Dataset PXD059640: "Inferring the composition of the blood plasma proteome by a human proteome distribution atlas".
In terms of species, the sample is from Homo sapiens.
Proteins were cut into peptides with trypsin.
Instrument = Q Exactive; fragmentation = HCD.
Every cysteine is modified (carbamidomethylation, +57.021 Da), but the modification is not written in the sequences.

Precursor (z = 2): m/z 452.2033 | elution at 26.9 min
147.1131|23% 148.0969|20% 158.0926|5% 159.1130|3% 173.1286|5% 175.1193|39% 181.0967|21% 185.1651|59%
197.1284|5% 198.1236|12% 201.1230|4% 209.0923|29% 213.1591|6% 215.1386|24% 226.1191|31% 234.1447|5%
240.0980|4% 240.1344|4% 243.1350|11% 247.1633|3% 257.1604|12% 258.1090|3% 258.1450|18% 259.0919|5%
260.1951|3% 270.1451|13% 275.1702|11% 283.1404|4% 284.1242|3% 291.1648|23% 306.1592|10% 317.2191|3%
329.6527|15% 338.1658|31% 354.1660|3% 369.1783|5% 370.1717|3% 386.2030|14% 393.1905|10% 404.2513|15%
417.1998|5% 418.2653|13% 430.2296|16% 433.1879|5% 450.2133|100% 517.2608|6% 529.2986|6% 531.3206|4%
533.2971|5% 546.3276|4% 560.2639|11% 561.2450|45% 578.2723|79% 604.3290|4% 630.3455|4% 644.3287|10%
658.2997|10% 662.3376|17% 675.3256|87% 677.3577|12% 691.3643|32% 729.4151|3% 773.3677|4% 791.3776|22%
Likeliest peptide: [+42.0106]-GEPQGSMR
Confidence in the match: 99%
Precursor mass error: +0.5 ppm
Bonds covered: 6 of 7
Protein: GDP-L-fucose synthase (GFUS, Q13630)
Residues: 2-9
Protein's organism: Homo sapiens
Observed mass: 902.392 Da
Order not shown by the fragments: G1-E2
Assigned peaks: {"y1": 175.1193, "y2": 306.1592, "y3": 393.1905, "y4": 450.2133, "y5": 578.2723, "y6": 675.3256, "y6^2": 338.1658, "y1-17": 158.0926, "y4-17": 433.1879, "y5-18": 560.2639, "y5-17": 561.2450, "y6-17": 658.2997, "y6-17^2": 329.6527, "PQ-28 internal": 198.1236, "PQ internal": 226.1191, "PQG internal": 283.1404, "PQGS internal": 370.1717}